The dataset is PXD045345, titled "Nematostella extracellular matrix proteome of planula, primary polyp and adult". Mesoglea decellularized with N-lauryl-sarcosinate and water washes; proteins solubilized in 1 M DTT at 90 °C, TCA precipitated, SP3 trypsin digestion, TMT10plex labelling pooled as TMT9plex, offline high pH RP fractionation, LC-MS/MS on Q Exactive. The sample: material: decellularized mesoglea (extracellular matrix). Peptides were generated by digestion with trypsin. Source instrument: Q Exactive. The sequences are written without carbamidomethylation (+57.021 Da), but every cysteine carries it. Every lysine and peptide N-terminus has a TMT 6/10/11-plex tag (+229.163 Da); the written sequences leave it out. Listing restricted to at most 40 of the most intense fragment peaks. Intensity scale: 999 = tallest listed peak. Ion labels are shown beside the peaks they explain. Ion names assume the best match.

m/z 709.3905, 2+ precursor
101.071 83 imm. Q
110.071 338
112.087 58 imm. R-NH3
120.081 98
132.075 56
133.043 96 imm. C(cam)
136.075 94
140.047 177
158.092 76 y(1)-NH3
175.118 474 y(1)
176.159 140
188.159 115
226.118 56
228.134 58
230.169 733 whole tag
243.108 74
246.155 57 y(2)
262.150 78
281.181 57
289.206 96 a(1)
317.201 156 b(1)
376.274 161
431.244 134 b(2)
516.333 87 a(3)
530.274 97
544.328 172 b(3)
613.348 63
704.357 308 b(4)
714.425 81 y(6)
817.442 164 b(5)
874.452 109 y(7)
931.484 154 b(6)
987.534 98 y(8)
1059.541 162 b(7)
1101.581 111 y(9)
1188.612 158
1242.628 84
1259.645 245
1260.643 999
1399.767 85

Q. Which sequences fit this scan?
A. SNLCINQIAR (prob. 99%)

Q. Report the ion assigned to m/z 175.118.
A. Peak at m/z 175.118, assigned y(1): the last residue (R), charge 1+.

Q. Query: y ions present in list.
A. y1, y2, y6, y7, y8 and y9.

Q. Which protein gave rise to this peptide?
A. Isovaleryl-CoA dehydrogenase, mitochondrial (NEMVEDRAFT_v1g194219, A7SWC2), residues 129 to 138.